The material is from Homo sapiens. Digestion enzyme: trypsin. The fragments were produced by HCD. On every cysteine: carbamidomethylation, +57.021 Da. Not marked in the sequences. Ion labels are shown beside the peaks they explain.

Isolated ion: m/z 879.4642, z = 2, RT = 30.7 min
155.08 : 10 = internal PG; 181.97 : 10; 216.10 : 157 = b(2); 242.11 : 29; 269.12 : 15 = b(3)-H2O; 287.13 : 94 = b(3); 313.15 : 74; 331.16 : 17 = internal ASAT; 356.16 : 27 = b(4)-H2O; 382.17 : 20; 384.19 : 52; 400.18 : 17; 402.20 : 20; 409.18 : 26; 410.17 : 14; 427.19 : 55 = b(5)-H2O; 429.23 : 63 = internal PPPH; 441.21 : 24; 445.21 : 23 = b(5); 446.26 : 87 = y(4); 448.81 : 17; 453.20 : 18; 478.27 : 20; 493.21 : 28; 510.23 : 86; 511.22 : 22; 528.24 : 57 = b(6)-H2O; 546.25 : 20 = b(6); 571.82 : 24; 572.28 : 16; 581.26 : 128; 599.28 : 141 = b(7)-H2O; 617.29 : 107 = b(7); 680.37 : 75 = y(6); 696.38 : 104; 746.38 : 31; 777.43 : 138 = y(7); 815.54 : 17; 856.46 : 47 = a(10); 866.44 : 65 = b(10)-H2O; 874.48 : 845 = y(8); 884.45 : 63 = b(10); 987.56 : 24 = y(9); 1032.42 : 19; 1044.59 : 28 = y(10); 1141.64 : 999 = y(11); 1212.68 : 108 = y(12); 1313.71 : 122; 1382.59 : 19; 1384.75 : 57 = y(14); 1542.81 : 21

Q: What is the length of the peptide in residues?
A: Peptide length = 18 residues.

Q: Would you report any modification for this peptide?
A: No, nothing to report.

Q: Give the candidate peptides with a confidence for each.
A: SQASATAPGLPPPHPTTK (almost certain)

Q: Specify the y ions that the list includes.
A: y4, y6, y7, y8, y9, y10, y11, y12 and y14.

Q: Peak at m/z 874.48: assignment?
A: The m/z 874.48 peak is y(8), meaning the last 8 residues (PPPHPTTK), charge 1+.